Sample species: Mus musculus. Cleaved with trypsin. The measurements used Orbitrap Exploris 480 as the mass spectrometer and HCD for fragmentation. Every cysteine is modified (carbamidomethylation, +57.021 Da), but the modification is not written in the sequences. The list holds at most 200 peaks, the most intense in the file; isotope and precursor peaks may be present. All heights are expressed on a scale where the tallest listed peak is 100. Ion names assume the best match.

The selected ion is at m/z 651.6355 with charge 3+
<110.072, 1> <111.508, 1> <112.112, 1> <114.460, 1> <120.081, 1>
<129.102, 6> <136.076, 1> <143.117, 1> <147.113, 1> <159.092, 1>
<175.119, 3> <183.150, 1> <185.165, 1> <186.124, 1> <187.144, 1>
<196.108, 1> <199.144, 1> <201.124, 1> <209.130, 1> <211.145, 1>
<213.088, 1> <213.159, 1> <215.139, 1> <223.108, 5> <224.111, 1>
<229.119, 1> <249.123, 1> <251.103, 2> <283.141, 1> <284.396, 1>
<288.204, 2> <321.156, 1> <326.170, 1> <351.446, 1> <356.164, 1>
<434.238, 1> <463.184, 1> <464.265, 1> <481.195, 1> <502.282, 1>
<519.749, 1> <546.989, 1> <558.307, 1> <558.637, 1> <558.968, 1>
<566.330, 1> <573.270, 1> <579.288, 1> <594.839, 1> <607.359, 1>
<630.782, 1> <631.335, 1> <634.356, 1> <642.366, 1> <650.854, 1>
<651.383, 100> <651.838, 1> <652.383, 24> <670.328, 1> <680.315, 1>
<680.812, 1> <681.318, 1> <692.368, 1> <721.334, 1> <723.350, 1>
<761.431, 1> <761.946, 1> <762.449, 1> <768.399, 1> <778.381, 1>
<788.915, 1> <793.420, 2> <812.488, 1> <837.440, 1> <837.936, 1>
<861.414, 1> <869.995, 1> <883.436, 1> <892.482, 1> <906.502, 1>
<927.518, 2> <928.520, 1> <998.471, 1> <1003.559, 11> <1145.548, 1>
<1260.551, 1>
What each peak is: H immonium at 110.07 | F immonium at 120.08 | Y immonium at 136.08 | y1 at 175.12 | a2 at 223.11 | a2 isotope at 224.11 | b2 at 251.10 | y2 at 288.20 | b4-H2O at 463.18 | b4 at 481.20 | y9^2 at 573.27 | y10^2 at 630.78 | y5 at 631.34 | y11^2 at 680.32 | y11^2 isotope at 680.81 | y11^2 2nd isotope at 681.32 | y6 at 768.40 | y13-H2O^2 at 778.38 | y7 at 883.44 | y8 at 998.47 | y10 at 1260.55
Candidate: SYETLVDFDN[+0.9840]HLDDIR, probability 0.99
PTMs: deamidation on N10
Formula: C85H125N21O32
Theoretical neutral mass: 1951.8800 Da
Matched intensity: 12%
Order not fixed by the main ion series: S1-Y2, E3-T4, L12-D14